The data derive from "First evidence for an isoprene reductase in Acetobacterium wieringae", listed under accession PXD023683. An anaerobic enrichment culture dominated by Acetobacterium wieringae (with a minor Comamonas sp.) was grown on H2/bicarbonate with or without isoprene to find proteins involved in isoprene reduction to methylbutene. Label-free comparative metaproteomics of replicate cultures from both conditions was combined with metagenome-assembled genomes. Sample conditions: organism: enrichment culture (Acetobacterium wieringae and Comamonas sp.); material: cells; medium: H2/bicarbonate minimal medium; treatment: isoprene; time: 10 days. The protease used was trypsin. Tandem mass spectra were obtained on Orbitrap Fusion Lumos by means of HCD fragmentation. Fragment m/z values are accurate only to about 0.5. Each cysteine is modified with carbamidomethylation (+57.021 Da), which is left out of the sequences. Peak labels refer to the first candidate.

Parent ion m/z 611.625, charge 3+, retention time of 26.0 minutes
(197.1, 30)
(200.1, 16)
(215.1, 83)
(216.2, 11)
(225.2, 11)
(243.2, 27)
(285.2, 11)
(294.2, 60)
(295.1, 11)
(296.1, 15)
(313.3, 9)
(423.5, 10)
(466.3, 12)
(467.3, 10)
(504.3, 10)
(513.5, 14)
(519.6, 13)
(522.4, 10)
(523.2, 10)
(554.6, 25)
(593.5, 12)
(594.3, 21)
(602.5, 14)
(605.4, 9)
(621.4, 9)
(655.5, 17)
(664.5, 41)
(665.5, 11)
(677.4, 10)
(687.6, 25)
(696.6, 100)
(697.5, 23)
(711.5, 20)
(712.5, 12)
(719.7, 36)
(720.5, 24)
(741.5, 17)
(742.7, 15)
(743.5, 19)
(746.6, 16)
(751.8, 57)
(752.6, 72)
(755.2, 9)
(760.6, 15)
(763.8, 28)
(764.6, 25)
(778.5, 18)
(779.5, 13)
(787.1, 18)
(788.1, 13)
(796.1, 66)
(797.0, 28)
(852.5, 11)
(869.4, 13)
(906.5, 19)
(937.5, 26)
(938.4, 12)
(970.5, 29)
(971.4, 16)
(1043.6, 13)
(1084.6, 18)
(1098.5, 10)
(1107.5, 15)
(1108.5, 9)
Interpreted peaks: [(294.2, "y(2) +FK"), (466.3, "y(4) +GD"), (594.3, "y(5) +Q"), (741.5, "y(6) +M(ox)"), (869.4, "y(7) +Q"), (970.5, "y(8) +T"), (1107.5, "y(9) +H"), (554.6, "y(9)^2"), (696.6, "y(12)^2 +GNL"), (760.6, "y(13)^2 +Q"), (796.1, "y(14)^2 +A"), (243.2, "b(2) +EL"), (225.2, "b(2)-H2O"), (296.1, "b(3)-H2O"), (215.1, "a(2)"), (971.4, "y(8) iso1"), (1108.5, "y(9) iso1")]
Proposed sequence: ELAQGNLHTQM(ox)QGDFK
Conf.: firm
Modifications: oxidation on M11 | Formula: C77H121N23O27S | Bonds covered: 10 of 15 | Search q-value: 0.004 | Residues the ladder does not order: E1-L2, G5-L7, G13-D14, F15-K16